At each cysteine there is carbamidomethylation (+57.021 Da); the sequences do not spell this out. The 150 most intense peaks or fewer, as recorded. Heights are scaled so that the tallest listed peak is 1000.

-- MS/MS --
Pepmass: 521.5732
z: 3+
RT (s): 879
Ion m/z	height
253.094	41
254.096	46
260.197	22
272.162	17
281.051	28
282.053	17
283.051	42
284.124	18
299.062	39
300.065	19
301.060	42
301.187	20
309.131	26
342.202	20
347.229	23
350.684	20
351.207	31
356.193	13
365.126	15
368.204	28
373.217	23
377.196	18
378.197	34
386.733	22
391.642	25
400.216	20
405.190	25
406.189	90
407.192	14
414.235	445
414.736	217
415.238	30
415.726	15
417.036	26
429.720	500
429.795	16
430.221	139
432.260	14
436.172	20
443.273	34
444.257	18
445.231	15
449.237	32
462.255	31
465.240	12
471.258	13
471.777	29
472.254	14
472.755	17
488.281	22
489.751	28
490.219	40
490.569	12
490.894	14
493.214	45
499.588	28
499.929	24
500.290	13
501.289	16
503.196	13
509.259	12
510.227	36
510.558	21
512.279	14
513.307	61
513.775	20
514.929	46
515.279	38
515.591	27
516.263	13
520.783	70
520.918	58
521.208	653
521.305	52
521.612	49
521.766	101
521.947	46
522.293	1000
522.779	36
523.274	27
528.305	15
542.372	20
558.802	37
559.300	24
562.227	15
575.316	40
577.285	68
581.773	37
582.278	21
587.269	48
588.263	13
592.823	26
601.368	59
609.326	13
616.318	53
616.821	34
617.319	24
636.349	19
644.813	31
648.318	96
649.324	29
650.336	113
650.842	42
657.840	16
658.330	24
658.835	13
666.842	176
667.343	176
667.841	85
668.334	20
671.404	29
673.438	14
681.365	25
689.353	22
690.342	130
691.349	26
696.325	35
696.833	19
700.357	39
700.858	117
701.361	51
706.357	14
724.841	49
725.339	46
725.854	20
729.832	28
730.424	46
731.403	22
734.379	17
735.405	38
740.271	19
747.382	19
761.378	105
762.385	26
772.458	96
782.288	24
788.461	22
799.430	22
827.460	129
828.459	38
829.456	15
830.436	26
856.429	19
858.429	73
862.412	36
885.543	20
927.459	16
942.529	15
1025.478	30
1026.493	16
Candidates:
1. NGGTAHYDVADDSLK [90%]
Mods: none | Formula: C65H99N19O26 | Calculated monoisotopic mass: 1561.7009 Da | Precursor mass error: -2.0 ppm | Share of listed intensity explained: 7% | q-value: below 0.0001 | Organism: Myxococcus xanthus | Measured neutral mass: 1561.698 Da | Stretches of unproven order: G3-A5, L14-K15
Assigned peaks: 260.197 [y2], 347.229 [y3], 445.231 [y4-NH3], 462.255 [y4], 577.285 [y5], 581.773 [y10++], 582.278 [y10++ isotope], 648.318 [y6], 649.324 [y6 isotope], 696.325 [y13++], 696.833 [y13++ isotope], 724.841 [y14++], 725.339 [y14++ isotope], 747.382 [y7], 862.412 [y8], 1025.478 [y9]
Looks chimeric with: TGLTELKGPK (2+, m/z 522.31): 272.162 [b3], 301.187 [y3], 671.404 [y6], 772.458 [y7], 885.543 [y8]

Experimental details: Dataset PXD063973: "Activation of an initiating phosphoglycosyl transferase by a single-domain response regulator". The sample was prepared from Myxococcus xanthus DK 1622. Peptides were generated by digestion with trypsin. Fragmentation: HCD; instrument: Orbitrap Exploris 480.